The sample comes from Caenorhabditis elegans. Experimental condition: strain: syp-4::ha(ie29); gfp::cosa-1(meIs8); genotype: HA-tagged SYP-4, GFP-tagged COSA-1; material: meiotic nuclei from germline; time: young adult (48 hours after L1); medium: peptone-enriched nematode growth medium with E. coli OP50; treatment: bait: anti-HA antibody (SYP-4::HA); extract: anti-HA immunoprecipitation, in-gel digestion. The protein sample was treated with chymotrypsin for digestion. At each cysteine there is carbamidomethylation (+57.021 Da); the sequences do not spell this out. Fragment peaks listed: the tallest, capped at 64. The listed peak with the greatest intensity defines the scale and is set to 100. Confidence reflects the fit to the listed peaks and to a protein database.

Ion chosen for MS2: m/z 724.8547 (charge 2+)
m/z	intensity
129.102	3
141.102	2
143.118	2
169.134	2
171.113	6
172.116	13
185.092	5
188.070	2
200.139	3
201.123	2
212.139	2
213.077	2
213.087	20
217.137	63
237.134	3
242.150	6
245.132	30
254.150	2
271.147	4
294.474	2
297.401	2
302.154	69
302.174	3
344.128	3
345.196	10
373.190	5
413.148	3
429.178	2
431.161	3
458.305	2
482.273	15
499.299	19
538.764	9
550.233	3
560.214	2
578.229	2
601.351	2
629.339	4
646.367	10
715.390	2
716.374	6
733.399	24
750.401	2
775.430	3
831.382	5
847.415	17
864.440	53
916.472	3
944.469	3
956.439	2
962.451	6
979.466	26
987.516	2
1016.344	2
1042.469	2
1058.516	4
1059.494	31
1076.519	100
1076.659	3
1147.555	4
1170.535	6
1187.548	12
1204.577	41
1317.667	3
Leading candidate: MLGAPDMSFPRLN [very strong]
Modified residues: none; Elemental formula: C63H101N17O18S2; Precursor error: -0.2 ppm; Bond coverage: 9 of 12; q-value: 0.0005; Neutral mass: 1447.695 Da
Peak labels:
129.102	3	?
141.102	2	?
143.118	2	internal-LG-CO
169.134	2	?
171.113	6	internal-LG
172.116	13	?
185.092	5	internal-PD-CO
188.070	2	?
200.139	3	?
201.123	2	?
212.139	2	?
213.077	2	?
213.087	20	internal-PD
217.137	63	a(2)
237.134	3	?
242.150	6	internal-LGA
245.132	30	b(2)
254.150	2	?
271.147	4	?
294.474	2	?
297.401	2	?
302.154	69	b(3)
302.174	3	?
344.128	3	internal-PDM
345.196	10	a(4)
373.190	5	b(4)
413.148	3	?
429.178	2	?
431.161	3	internal-PDMS
458.305	2	?
482.273	15	y(4)-NH3
499.299	19	y(4)
538.764	9	y(9)^2
550.233	3	?
560.214	2	?
578.229	2	internal-PDMSF
601.351	2	?
629.339	4	y(5)-NH3
646.367	10	y(5)
715.390	2	y(6)-H2O
716.374	6	y(6)-NH3
733.399	24	y(6)
750.401	2	?
775.430	3	?
831.382	5	?
847.415	17	y(7)-NH3
864.440	53	y(7)
916.472	3	?
944.469	3	?
956.439	2	?
962.451	6	?
979.466	26	y(8)
987.516	2	?
1016.344	2	?
1042.469	2	?
1058.516	4	y(9)-H2O
1059.494	31	y(9)-NH3
1076.519	100	y(9)
1076.659	3	?
1147.555	4	y(10)
1170.535	6	?
1187.548	12	y(11)-NH3
1204.577	41	y(11)
1317.667	3	y(12)